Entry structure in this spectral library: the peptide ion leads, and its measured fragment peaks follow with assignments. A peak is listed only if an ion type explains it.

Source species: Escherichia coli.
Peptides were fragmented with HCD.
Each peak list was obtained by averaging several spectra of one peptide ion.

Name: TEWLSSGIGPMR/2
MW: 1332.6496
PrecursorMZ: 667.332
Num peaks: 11
104.053 19 M immonium
159.092 87 W immonium
175.120 21 y1+
203.104 29 a2+
231.098 32 b2+
417.178 20 b3+
460.234 20 y4+
630.341 17 y6+
717.373 26 y7+
804.406 100 y8+
917.489 50 y9+
Probability correct: 99%

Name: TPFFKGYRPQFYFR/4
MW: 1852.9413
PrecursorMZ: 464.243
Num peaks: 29
136.076 14 Y immonium
171.113 11 a2+
175.119 18 y1+
217.134 41 internal PF-CO
245.129 25 internal PF
276.172 6 internal FK
305.160 4 y2-NH3+
322.187 12 y2+
392.196 4 internal PFF
438.982 19 y13++++
439.233 22 y13++++ iso1
454.578 5 y10+++
454.912 6 y10+++ iso1
485.252 15 y3+
503.597 7 y11+++
503.933 8 y11+++ iso1
507.270 5 y7++
552.621 19 y12+++
552.956 21 y12+++ iso1
584.972 29 y13+++
588.801 10 y8++
617.312 100 y9++
632.320 6 y4+
672.846 10 y10-NH3++
681.360 72 y10++
746.383 9 y11-NH3++
754.894 82 y11++
828.429 39 y12++
857.432 10 y6+
Probability correct: 99%

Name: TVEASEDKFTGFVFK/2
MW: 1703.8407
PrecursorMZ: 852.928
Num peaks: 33
120.081 33 F immonium
129.102 29 y1-H2O+
130.086 13 y1-NH3+
147.113 28 y1+
173.128 100 a2+
201.123 59 b2+
229.118 6 internal VE
276.170 8 y2-H2O+
294.181 53 y2+
330.165 28 b3+
393.249 11 y3+
401.203 9 b4+
597.340 10 y5+
652.829 8 y11++
680.374 6 y6-H2O+
688.348 15 y12++
698.387 12 y6+
743.863 11 y13-H2O++
752.868 28 y13++
802.403 6 y14++
843.921 7 p-H2O++
845.455 16 y7+
973.551 12 y8+
1007.467 5 b9+
1088.576 13 y9+
1165.538 6 b11+
1217.619 10 y10+
1304.651 22 y11+
1312.605 7 b12+
1358.668 18 y12-NH3+
1375.687 17 y12+
1411.672 7 b13+
1504.730 20 y13+
Probability correct: 99%